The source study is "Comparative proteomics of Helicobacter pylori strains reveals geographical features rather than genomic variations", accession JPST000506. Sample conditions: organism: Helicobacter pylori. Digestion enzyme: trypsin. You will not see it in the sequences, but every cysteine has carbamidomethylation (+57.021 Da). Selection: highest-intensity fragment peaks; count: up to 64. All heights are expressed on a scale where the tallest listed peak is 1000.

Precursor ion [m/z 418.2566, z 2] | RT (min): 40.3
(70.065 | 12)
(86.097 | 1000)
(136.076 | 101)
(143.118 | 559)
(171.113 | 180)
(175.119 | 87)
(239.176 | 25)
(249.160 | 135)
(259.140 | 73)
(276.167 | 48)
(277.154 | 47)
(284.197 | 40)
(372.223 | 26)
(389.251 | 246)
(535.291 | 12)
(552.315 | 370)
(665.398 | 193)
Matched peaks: immonium L/I (86.097); immonium Y (136.076); a2 (143.118); b2 (171.113); y1 (175.119); int(LY-CO) (249.160); y2-NH3 (259.140); y2 (276.167); int(LY) (277.154); b3 (284.197); y3-NH3 (372.223); y3 (389.251); y4-NH3 (535.291); y4 (552.315); y5 (665.398)
Interpretation: GLLYLTR
Posterior probability: 99%
Mods: none | Molecular formula: C39H66N10O10 | Theoretical neutral mass: 834.4963 Da | Error: +2.8 ppm | Matched intensity: 99% | Bonds covered: 5 of 6 | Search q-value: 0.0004 | Residues the ladder does not order: G1-L2